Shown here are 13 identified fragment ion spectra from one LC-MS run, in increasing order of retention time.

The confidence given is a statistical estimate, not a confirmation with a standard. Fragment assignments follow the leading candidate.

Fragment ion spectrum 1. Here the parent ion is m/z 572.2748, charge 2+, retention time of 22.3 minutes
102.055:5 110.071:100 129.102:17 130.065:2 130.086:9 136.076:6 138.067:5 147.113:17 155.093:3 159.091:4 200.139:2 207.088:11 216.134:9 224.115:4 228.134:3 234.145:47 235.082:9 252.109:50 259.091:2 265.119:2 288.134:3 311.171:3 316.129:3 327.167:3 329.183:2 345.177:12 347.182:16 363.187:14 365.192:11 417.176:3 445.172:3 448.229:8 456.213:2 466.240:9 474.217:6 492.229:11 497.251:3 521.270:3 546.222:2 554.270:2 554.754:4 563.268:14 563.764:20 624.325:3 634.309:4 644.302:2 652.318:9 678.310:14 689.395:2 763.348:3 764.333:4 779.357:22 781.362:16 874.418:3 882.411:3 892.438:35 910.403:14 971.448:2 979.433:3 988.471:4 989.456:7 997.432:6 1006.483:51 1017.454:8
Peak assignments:
| m/z | ion |
|---|---|
| 102.055 | imm. E |
| 110.071 | imm. H |
| 129.102 | y1-H2O |
| 130.086 | y1-NH3 |
| 147.113 | y1 |
| 159.091 | imm. W |
| 200.139 | int. NL-CO |
| 216.134 | y2-H2O |
| 224.115 | a2 |
| 228.134 | int. NL |
| 234.145 | y2 |
| 235.082 | b2-NH3 |
| 252.109 | b2 |
| 259.091 | int. EE |
| 288.134 | int. TW |
| 311.171 | int. NLT-H2O |
| 316.129 | int. WE |
| 329.183 | int. NLT |
| 345.177 | y3-H2O |
| 347.182 | b3-H2O |
| 363.187 | y3 |
| 365.192 | b3 |
| 417.176 | int. TWE |
| 445.172 | int. WEE |
| 448.229 | b4-H2O |
| 466.240 | b4 |
| 474.217 | y4-H2O |
| 492.229 | y4 |
| 546.222 | int. TWEE |
| 563.268 | p-H2O++ |
| 563.764 | p-NH3++ |
| 624.325 | a5 |
| 634.309 | b5-H2O |
| 652.318 | b5 |
| 678.310 | y5 |
| 763.348 | b6-H2O |
| 764.333 | b6-NH3 |
| 779.357 | y6 |
| 781.362 | b6 |
| 882.411 | a7 |
| 892.438 | y7 |
| 910.403 | b7 |
| 979.433 | b8-H2O |
| 988.471 | y8-H2O |
| 989.456 | y8-NH3 |
| 997.432 | b8 |
| 1006.483 | y8 |
Assignment: HNLTWEESK 99%
Precursor error: -0.5 ppm

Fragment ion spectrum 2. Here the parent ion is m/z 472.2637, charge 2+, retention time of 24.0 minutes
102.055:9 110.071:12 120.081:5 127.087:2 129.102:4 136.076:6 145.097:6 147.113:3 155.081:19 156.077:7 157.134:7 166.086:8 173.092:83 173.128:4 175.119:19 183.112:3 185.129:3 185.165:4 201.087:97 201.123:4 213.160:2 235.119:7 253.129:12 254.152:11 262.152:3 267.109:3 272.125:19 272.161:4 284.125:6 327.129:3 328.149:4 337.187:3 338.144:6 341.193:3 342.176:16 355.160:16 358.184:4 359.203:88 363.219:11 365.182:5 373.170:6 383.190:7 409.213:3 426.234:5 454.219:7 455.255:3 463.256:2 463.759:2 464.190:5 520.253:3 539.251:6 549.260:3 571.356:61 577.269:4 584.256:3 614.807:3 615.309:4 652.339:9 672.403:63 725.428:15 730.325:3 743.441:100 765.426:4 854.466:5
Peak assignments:
| m/z | ion |
|---|---|
| 102.055 | imm. E |
| 173.092 | a2 |
| 173.128 | int. TV-CO |
| 175.119 | y1 |
| 183.112 | int. TV-H2O |
| 185.165 | int. VI-CO |
| 201.087 | b2 |
| 201.123 | int. TV |
| 213.160 | int. VI |
| 254.152 | int. ATV-H2O |
| 262.152 | y2 |
| 272.125 | b3 |
| 272.161 | int. ATV |
| 341.193 | y3-H2O |
| 342.176 | y3-NH3 |
| 355.160 | b4-H2O |
| 359.203 | y3 |
| 363.219 | y7-H2O++ |
| 373.170 | b4 |
| 463.256 | p-H2O++ |
| 463.759 | p-H2O++ 13C |
| 571.356 | y5 |
| 672.403 | y6 |
| 725.428 | y7-H2O |
| 743.441 | y7 |
| 854.466 | y8-H2O |
Assignment: AEATVIPSR 99%
Precursor error: -0.6 ppm

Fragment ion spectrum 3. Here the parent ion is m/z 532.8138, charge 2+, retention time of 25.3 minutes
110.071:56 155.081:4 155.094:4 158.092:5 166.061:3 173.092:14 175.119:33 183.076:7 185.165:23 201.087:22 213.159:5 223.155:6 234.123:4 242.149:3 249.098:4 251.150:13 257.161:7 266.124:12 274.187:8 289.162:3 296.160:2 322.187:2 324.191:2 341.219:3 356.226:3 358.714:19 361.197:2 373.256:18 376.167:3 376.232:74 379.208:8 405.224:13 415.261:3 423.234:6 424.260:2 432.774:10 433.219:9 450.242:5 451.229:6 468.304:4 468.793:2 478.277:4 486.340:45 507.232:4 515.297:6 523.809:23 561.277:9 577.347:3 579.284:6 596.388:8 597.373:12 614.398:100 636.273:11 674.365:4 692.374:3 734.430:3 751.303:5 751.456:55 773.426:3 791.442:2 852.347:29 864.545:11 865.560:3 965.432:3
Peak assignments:
| m/z | ion |
|---|---|
| 110.071 | imm. H |
| 158.092 | y1-NH3 |
| 173.092 | a2 |
| 175.119 | y1 |
| 183.076 | b2-H2O |
| 185.165 | int. IV-CO |
| 201.087 | b2 |
| 213.159 | int. IV |
| 223.155 | int. LH-CO |
| 242.149 | int. QI |
| 251.150 | int. LH |
| 257.161 | y2-NH3 |
| 266.124 | int. HQ |
| 274.187 | y2 |
| 296.160 | b3-H2O |
| 322.187 | int. ALH |
| 341.219 | int. QIV |
| 356.226 | y3-NH3 |
| 373.256 | y3 |
| 376.232 | y6++ |
| 379.208 | int. LHQ |
| 423.234 | a4 |
| 424.260 | y7-NH3++ |
| 432.774 | y7++ |
| 433.219 | b4-H2O |
| 450.242 | int. ALHQ |
| 451.229 | b4 |
| 478.277 | int. HQIV |
| 486.340 | y4 |
| 523.809 | p-H2O++ |
| 561.277 | b5-H2O |
| 579.284 | b5 |
| 597.373 | y5-NH3 |
| 614.398 | y5 |
| 674.365 | b6-H2O |
| 692.374 | b6 |
| 734.430 | y6-NH3 |
| 751.456 | y6 |
| 773.426 | b7-H2O |
| 791.442 | b7 |
| 864.545 | y7 |
Assignment: EALHQIVVR 99%
Precursor error: -0.7 ppm

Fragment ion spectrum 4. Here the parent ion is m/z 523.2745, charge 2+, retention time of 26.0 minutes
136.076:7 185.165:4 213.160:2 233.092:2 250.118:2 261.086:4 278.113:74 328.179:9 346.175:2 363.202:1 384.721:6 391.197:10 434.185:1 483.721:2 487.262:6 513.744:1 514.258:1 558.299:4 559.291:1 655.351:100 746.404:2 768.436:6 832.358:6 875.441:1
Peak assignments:
| m/z | ion |
|---|---|
| 136.076 | imm. Y |
| 250.118 | a2 |
| 261.086 | b2-NH3 |
| 278.113 | b2 |
| 328.179 | y6++ |
| 363.202 | a3 |
| 384.721 | y7++ |
| 391.197 | b3 |
| 487.262 | y4 |
| 558.299 | y5 |
| 559.291 | b5 |
| 655.351 | y6 |
| 768.436 | y7 |
Assignment: YNIPAPQSR 99%
Precursor error: -0.8 ppm

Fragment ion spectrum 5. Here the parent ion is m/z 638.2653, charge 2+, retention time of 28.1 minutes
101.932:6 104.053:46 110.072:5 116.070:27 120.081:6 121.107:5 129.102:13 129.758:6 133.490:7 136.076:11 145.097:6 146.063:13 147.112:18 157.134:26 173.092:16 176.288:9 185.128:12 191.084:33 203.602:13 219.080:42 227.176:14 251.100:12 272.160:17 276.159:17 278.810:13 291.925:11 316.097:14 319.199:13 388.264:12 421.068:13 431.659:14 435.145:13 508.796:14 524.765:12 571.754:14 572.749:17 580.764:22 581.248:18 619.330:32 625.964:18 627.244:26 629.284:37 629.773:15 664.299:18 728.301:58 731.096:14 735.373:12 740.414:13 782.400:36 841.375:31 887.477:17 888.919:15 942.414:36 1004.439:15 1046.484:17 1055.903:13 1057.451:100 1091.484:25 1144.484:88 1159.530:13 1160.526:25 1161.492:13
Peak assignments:
| m/z | ion |
|---|---|
| 104.053 | imm. M |
| 129.102 | y1-H2O |
| 136.076 | imm. Y |
| 147.112 | y1 |
| 191.084 | a2 |
| 219.080 | b2 |
| 276.159 | y2 |
| 316.097 | b3-H2O |
| 572.749 | y9++ |
| 619.330 | y5 |
| 782.400 | y6 |
| 942.414 | y7 |
| 1057.451 | y8 |
| 1144.484 | y9 |
Assignment: MSDC[+57.0215]YTELEK 99%
Precursor error: +0.1 ppm

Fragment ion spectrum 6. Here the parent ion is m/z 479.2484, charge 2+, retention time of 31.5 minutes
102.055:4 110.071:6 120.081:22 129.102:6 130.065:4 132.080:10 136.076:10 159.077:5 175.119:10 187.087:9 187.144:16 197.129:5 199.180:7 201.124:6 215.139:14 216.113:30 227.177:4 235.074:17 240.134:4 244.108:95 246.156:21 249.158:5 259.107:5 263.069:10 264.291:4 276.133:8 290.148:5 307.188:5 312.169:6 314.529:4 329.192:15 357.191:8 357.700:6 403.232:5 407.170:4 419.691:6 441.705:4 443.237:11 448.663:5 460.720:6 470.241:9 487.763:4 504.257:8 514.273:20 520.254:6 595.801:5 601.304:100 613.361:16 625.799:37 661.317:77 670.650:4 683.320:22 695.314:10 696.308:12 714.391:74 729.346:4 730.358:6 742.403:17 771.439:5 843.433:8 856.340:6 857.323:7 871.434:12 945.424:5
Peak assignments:
| m/z | ion |
|---|---|
| 159.077 | int. SA |
| 175.119 | y1 |
| 201.124 | int. LS |
| 216.113 | a2 |
| 244.108 | b2 |
| 312.169 | y3-NH3 |
| 329.192 | y3 |
| 357.191 | b3 |
| 357.700 | y7++ |
| 443.237 | y4 |
| 470.241 | p-H2O++ |
| 514.273 | y5 |
| 601.304 | y6 |
| 714.391 | y7 |
Assignment: GWLSANPGR 99%
Precursor error: -0.6 ppm

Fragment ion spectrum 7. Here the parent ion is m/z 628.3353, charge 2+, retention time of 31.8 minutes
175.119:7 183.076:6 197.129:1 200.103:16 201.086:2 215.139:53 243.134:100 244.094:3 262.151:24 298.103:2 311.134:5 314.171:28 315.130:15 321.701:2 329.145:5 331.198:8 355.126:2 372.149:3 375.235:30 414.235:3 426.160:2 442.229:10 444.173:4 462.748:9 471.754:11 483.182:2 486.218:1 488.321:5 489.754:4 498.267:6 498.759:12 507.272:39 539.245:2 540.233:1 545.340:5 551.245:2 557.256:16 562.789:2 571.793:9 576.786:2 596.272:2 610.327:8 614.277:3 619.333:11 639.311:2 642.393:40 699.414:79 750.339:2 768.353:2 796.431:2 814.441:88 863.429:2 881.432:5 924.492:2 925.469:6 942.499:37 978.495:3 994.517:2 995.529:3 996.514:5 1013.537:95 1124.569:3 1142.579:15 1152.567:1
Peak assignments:
| m/z | ion |
|---|---|
| 175.119 | y1 |
| 183.076 | int. EA-H2O |
| 200.103 | int. AQ |
| 201.086 | int. EA |
| 215.139 | a2 |
| 243.134 | b2 |
| 244.094 | int. QD |
| 262.151 | y2 |
| 311.134 | int. EAQ-H2O |
| 314.171 | b3 |
| 315.130 | int. AQD |
| 321.701 | y6++ |
| 329.145 | int. EAQ |
| 372.149 | int. AQDG |
| 375.235 | y3 |
| 414.235 | a4 |
| 442.229 | b4 |
| 444.173 | int. EAQD |
| 462.748 | y9-H2O++ |
| 471.754 | y9++ |
| 488.321 | y4 |
| 498.267 | y10-H2O++ |
| 498.759 | y10-NH3++ |
| 507.272 | y10++ |
| 539.245 | b5-H2O |
| 540.233 | b5-NH3 |
| 545.340 | y5 |
| 557.256 | b5 |
| 562.789 | y11-H2O++ |
| 571.793 | y11++ |
| 596.272 | b6-H2O |
| 614.277 | b6 |
| 619.333 | p-H2O++ |
| 642.393 | y6 |
| 699.414 | y7 |
| 750.339 | b8-H2O |
| 768.353 | b8 |
| 796.431 | y8-H2O |
| 814.441 | y8 |
| 863.429 | b9-H2O |
| 881.432 | b9 |
| 924.492 | y9-H2O |
| 925.469 | y9-NH3 |
| 942.499 | y9 |
| 994.517 | b10 |
| 995.529 | y10-H2O |
| 996.514 | y10-NH3 |
| 1013.537 | y10 |
| 1124.569 | y11-H2O |
| 1142.579 | y11 |
Assignment: IEAQDGPGLLSR 99%
Precursor error: -0.6 ppm

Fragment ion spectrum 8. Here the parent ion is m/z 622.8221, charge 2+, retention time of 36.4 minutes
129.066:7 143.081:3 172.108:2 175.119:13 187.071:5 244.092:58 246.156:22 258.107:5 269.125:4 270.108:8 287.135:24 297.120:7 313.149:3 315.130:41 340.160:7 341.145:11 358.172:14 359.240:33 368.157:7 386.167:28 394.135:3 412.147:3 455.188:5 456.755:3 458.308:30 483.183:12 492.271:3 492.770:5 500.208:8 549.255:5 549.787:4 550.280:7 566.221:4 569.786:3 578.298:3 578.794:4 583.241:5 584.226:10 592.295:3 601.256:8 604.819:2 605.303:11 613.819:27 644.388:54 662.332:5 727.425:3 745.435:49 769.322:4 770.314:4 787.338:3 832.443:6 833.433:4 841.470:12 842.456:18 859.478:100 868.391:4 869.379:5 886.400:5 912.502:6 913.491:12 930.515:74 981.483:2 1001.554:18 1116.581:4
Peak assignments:
| m/z | ion |
|---|---|
| 129.066 | b2 |
| 143.081 | int. AA |
| 175.119 | y1 |
| 187.071 | int. DA |
| 244.092 | b3 |
| 246.156 | y2 |
| 258.107 | int. DAA |
| 287.135 | a4 |
| 297.120 | b4-H2O |
| 315.130 | b4 |
| 358.172 | a5 |
| 359.240 | y3 |
| 368.157 | b5-H2O |
| 386.167 | b5 |
| 456.755 | y8-H2O++ |
| 458.308 | y4 |
| 483.183 | b6-NH3 |
| 492.271 | y9-H2O++ |
| 492.770 | y9-NH3++ |
| 500.208 | b6 |
| 549.787 | y10-H2O++ |
| 550.280 | y10-NH3++ |
| 578.298 | y11-H2O++ |
| 578.794 | y11-NH3++ |
| 583.241 | b7-H2O |
| 584.226 | b7-NH3 |
| 601.256 | b7 |
| 613.819 | p-H2O++ |
| 644.388 | y5 |
| 727.425 | y6-H2O |
| 745.435 | y6 |
| 769.322 | b8-H2O |
| 770.314 | b8-NH3 |
| 787.338 | b8 |
| 841.470 | y7-H2O |
| 842.456 | y7-NH3 |
| 859.478 | y7 |
| 868.391 | b9-H2O |
| 869.379 | b9-NH3 |
| 886.400 | b9 |
| 912.502 | y8-H2O |
| 913.491 | y8-NH3 |
| 930.515 | y8 |
| 981.483 | b10-H2O |
| 1001.554 | y9 |
| 1116.581 | y10 |
Assignment: AGDAANTWVLAR 99%
Precursor error: -1.0 ppm

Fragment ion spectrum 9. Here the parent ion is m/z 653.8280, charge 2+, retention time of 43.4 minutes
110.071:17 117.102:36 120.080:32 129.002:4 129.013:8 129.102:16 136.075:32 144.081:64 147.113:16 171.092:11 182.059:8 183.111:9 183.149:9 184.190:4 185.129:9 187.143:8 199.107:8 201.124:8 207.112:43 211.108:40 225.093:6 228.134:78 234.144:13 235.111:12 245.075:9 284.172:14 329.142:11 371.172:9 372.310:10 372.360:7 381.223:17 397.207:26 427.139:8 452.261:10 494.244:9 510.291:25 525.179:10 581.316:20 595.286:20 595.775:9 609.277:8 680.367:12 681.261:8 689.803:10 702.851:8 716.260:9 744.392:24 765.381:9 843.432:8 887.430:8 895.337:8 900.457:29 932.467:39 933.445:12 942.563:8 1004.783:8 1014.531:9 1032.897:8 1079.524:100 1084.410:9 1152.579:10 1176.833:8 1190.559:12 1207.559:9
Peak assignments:
| m/z | ion |
|---|---|
| 120.080 | imm. F |
| 129.102 | y1-H2O |
| 136.075 | imm. Y |
| 147.113 | y1 |
| 185.129 | int. AL |
| 211.108 | b2-NH3 |
| 228.134 | b2 |
| 234.144 | y2 |
| 397.207 | y3 |
| 510.291 | y4 |
| 595.286 | y10-H2O++ |
| 595.775 | y10-NH3++ |
| 744.392 | y6 |
| 1079.524 | y9 |
| 1190.559 | y10-NH3 |
Assignment: VQFGMYALYSK 99%
Precursor error: -1.0 ppm

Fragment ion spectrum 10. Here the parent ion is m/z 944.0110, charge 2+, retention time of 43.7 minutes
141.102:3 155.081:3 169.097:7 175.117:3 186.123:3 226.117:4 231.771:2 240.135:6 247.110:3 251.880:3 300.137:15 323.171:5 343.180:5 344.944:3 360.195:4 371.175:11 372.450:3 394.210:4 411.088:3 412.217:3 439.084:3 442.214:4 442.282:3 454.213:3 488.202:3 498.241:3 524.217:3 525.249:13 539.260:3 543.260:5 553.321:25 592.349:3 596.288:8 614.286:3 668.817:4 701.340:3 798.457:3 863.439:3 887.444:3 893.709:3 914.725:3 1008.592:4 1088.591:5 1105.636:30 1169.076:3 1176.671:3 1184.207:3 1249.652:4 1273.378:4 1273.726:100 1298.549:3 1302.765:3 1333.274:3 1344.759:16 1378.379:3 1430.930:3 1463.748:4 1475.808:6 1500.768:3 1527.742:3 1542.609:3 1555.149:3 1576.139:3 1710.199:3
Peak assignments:
| m/z | ion |
|---|---|
| 141.102 | int. AP-CO |
| 155.081 | b2-H2O |
| 169.097 | int. AP |
| 175.117 | y1 |
| 226.117 | b3-H2O |
| 240.135 | int. APA |
| 300.137 | int. PAM |
| 323.171 | b4-H2O |
| 371.175 | int. APAM |
| 394.210 | b5-H2O |
| 412.217 | b5 |
| 442.282 | y4 |
| 525.249 | b6-H2O |
| 539.260 | int. PAMAPA |
| 543.260 | b6 |
| 553.321 | y11++ |
| 596.288 | b7-H2O |
| 614.286 | b7 |
| 798.457 | y8 |
| 1008.592 | y10 |
| 1088.591 | y11-NH3 |
| 1105.636 | y11 |
| 1176.671 | y12 |
| 1273.726 | y13 |
| 1344.759 | y14 |
| 1475.808 | y15 |
Assignment: ATAPAMAPAPPLGAEVGPLR 90%
Precursor error: -0.5 ppm

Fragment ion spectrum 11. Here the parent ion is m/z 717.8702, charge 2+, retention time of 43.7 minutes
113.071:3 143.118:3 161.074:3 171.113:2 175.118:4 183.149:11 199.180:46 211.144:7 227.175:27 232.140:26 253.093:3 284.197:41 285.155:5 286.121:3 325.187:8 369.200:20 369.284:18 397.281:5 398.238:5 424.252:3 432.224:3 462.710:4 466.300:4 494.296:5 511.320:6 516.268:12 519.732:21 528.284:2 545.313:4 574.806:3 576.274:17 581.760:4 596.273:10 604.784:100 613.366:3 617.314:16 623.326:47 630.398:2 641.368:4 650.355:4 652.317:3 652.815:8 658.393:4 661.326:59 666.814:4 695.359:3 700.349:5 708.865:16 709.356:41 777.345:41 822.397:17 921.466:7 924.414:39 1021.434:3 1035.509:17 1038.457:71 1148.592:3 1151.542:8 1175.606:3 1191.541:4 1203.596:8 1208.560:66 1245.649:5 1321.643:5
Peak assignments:
| m/z | ion |
|---|---|
| 143.118 | int. LG-CO |
| 171.113 | int. LG |
| 175.118 | y1 |
| 199.180 | a2 |
| 227.175 | b2 |
| 232.140 | y2 |
| 284.197 | b3 |
| 285.155 | int. GLN |
| 369.200 | y3 |
| 369.284 | a4 |
| 397.281 | b4 |
| 398.238 | int. LGLN |
| 432.224 | int. GLNF |
| 462.710 | y7++ |
| 494.296 | b5-NH3 |
| 511.320 | b5 |
| 516.268 | y4 |
| 519.732 | y8++ |
| 576.274 | y9++ |
| 596.273 | y10-NH3++ |
| 604.784 | y10++ |
| 617.314 | y5 |
| 630.398 | a6 |
| 641.368 | b6-NH3 |
| 652.317 | y11-H2O++ |
| 652.815 | y11-NH3++ |
| 658.393 | b6 |
| 661.326 | y11++ |
| 708.865 | p-H2O++ |
| 709.356 | p-NH3++ |
| 777.345 | y6 |
| 924.414 | y7 |
| 1021.434 | y8-NH3 |
| 1038.457 | y8 |
| 1151.542 | y9 |
| 1175.606 | a10 |
| 1191.541 | y10-NH3 |
| 1203.596 | b10 |
| 1208.560 | y10 |
| 1321.643 | y11 |
Assignment: ILGLNFC[+57.0215]TFHGR 99%
Precursor error: +1.4 ppm

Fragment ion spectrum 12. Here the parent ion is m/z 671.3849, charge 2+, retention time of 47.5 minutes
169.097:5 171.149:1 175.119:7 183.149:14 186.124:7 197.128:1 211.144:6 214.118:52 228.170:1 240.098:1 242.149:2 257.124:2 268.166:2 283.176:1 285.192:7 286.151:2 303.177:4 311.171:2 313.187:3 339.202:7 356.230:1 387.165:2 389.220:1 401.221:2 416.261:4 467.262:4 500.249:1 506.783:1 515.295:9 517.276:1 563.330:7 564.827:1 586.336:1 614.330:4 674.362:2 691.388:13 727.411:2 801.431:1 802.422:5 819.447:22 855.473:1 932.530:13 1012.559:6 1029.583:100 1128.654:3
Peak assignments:
| m/z | ion |
|---|---|
| 175.119 | y1 |
| 183.149 | int. PL-CO |
| 186.124 | a3 |
| 197.128 | int. VP |
| 211.144 | int. PL |
| 214.118 | b3 |
| 242.149 | int. LQ |
| 257.124 | int. QQ |
| 285.192 | a4 |
| 286.151 | y2-NH3 |
| 303.177 | y2 |
| 313.187 | b4 |
| 339.202 | int. PLQ |
| 389.220 | int. QFL |
| 416.261 | y3 |
| 467.262 | int. PLQQ |
| 506.783 | y8-NH3++ |
| 515.295 | y8++ |
| 517.276 | int. LQQF |
| 563.330 | y4 |
| 564.827 | y9++ |
| 614.330 | int. PLQQF |
| 674.362 | y5-NH3 |
| 691.388 | y5 |
| 727.411 | int. PLQQFL |
| 802.422 | y6-NH3 |
| 819.447 | y6 |
| 932.530 | y7 |
| 1012.559 | y8-NH3 |
| 1029.583 | y8 |
| 1128.654 | y9 |
Assignment: GGVVPLQQFLQR 99%
Precursor error: -0.9 ppm

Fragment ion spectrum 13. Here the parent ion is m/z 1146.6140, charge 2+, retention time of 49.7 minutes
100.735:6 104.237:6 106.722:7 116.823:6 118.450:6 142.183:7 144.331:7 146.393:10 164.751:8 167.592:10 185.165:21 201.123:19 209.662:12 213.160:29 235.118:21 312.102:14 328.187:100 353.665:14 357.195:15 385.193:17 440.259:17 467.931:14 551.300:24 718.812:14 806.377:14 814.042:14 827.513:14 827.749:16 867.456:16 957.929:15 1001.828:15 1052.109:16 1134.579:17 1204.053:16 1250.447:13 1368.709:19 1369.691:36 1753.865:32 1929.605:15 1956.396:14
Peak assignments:
| m/z | ion |
|---|---|
| 185.165 | a2 |
| 213.160 | b2 |
| 328.187 | b3 |
| 385.193 | int. VPMG |
| 551.300 | y4 |
| 1134.579 | y9 |
| 1368.709 | y11 |
Assignment: LVDIVPMGVPHNIIQDTQFR 90%
Precursor error: +1.7 ppm

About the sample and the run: The spectra were recorded with HCD fragmentation. Material: synthetic peptides.